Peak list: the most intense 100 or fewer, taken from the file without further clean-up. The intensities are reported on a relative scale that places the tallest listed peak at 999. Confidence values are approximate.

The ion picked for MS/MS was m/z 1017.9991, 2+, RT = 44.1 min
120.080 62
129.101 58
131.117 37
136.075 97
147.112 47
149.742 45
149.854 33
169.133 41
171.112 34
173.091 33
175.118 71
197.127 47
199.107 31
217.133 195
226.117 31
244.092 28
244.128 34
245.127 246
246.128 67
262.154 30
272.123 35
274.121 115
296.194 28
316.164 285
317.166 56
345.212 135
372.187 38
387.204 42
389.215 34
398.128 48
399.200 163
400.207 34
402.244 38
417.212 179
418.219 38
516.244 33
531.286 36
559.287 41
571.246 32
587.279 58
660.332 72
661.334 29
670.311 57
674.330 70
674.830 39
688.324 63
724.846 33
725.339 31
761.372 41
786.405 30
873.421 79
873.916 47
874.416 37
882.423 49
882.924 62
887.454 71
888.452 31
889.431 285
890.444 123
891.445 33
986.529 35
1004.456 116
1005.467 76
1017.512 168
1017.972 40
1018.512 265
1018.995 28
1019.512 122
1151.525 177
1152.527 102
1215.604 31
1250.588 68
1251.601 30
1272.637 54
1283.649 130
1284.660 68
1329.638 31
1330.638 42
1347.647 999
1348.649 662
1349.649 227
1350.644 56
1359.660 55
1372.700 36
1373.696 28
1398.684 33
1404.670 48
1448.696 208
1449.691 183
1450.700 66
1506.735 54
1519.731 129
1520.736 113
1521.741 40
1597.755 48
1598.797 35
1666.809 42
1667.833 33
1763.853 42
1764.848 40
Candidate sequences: {"N[Deamidated]GVPFATPVFDGATEEQVR": "very strong"}
Chemical formula: C90H135N23O31
Share of listed intensity explained: 69%
Bond coverage: 14 of 18
Observed mass: 2033.984 Da
Peak annotations: 175.118 is y1 | 402.244 is y3 | 531.286 is y4 | 660.332 is y5 | 761.372 is y6 | 889.431 is y8 | 1004.456 is y9 | 1151.525 is y10 | 1250.588 is y11 | 1347.647 is y12 | 674.330 is y12++ | 1448.696 is y13 | 724.846 is y13++ | 1519.731 is y14 | 1666.809 is y15 | 1763.853 is y16 | 882.423 is y16++ | 272.123 is b3 | 516.244 is b5 | 587.279 is b6 | 688.324 is b7 | 1329.638 is y12-H2O | 1330.638 is y12-NH3 | 873.421 is y16-H2O++ | 670.311 is b7-H2O | 244.128 is a3 | 559.287 is a6 | 169.133 is int VP-CO | 171.112 is int TP-CO | 173.091 is int AT | 197.127 is int VP | 199.107 is int TP | 217.133 is int PF-CO | 244.092 is int DGA | 245.127 is int PF | 316.164 is int PFA | 417.212 is int PFAT | 120.080 is imm F | 317.166 is int PFA 13C | 418.219 is int PFAT 13C | 661.334 is y5 13C | 674.830 is y12++ 13C | 873.916 is y16-H2O++ 13C | 874.416 is y16-H2O++ 13C2 | 882.924 is y16++ 13C | 1005.467 is y9 13C | 1152.527 is y10 13C | 1251.601 is y11 13C | 1348.649 is y12 13C | 1349.649 is y12 13C2 | 1350.644 is y12 13C3 | 1449.691 is y13 13C | 1450.700 is y13 13C2 | 1520.736 is y14 13C | 1521.741 is y14 13C2 | 1764.848 is y16 13C

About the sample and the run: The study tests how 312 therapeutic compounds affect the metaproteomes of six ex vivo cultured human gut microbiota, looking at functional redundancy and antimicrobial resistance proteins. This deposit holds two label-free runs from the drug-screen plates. Conditions of this sample: organism: human gut metagenome; material: feces (ex vivo cultured gut microbiota). Digestion: trypsin. Instrument: Orbitrap Exploris 480, HCD.